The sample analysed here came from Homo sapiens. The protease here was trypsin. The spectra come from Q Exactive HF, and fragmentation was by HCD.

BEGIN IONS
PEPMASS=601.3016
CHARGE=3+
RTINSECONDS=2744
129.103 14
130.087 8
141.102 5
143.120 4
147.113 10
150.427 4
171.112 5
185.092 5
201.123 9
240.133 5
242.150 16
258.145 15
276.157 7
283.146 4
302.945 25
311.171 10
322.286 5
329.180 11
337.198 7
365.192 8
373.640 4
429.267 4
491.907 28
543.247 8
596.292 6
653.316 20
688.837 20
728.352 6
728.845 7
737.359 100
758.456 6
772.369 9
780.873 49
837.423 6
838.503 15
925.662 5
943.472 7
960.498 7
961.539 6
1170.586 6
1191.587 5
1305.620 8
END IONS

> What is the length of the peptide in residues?
The peptide has 17 residues.

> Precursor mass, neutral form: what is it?
1800.883 Da [(m/z − 1.00728) × 3].

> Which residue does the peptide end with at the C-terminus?
Lysine [K].

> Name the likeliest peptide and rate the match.
#1 AGLSPANCQSDRVNLEK	very strong

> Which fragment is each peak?
737.359 -> y13^2; 780.873 -> y14^2; 688.837 -> y12^2; 653.316 -> y11^2; 242.150 -> b3; 258.145 -> y2-18; 129.103 -> y1-18; 329.180 -> b4; 311.171 -> b4-18; 147.113 -> y1; 772.369 -> y14-17^2; 201.123 -> LS internal; 1305.620 -> y11; 130.087 -> y1-17; 960.498 -> y8; 728.845 -> y13-17^2; 276.157 -> y2; 943.472 -> y8-17; 758.456 -> y6; 837.423 -> y15^2; 596.292 -> y10^2; 728.352 -> y13-18^2; 171.112 -> GL internal; 1191.587 -> y10; 185.092 -> SP internal; 143.120 -> GL-28 internal